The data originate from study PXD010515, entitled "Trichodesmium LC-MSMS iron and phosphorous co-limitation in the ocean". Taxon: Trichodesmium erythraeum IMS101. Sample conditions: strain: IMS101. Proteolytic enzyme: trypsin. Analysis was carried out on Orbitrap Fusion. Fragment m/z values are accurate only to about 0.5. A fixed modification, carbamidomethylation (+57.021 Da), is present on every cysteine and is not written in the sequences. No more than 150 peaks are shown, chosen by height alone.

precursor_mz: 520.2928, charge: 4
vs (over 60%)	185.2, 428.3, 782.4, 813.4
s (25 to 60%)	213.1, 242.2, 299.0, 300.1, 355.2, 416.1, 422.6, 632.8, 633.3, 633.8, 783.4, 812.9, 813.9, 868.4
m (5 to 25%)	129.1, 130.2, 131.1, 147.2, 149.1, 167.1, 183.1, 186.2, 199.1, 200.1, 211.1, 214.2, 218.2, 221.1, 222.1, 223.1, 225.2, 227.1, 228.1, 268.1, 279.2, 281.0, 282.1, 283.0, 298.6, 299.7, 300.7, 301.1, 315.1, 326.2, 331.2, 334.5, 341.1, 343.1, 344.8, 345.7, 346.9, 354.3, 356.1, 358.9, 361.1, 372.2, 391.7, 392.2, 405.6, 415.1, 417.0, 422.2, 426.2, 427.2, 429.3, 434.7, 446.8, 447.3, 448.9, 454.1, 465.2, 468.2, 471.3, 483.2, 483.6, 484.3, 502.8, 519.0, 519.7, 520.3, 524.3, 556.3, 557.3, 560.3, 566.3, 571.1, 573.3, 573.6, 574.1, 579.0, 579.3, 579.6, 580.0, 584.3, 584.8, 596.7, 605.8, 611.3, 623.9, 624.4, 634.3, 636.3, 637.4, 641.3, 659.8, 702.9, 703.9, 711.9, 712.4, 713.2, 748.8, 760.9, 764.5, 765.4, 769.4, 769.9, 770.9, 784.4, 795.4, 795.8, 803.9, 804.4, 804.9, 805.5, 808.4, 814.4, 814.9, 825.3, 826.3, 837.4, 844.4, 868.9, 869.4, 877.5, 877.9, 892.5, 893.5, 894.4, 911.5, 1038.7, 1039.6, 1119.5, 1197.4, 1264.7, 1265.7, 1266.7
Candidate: LVLQSDGTPEKQPEKPIAK, probability 99%
Modifications: none; Share of listed intensity explained: 28%; Cleavages seen: 14 of 18; Protein match: D-alanine--D-alanine ligase (Tery_2970, Q110E6); Measured neutral mass: 2077.142 Da; Order not fixed by the main ion series: L1-V2, G7-T8, K11-Q12, P13-E14
Ions assigned:
ion	m/z
y(1)-H2O	129.1
y(1)	147.2
a(2)	185.2
b(2)	213.1
y(2)	218.2
b(3)	326.2
y(3)	331.2
y(4)	428.3
y(4) M+1	429.3
y(5)	556.3
y(10)++	584.3
y(11)++	632.8
y(13)++	711.9
y(7)-H2O	764.5
y(14)++	769.4
y(7)	782.4
y(15)++	813.4
y(8)-H2O	892.5
y(8)-NH3 or b(9)-H2O	893.5
b(9)	911.5
y(9)	1038.7
y(9) M+1	1039.6
y(11)	1264.7
y(11) M+1	1265.7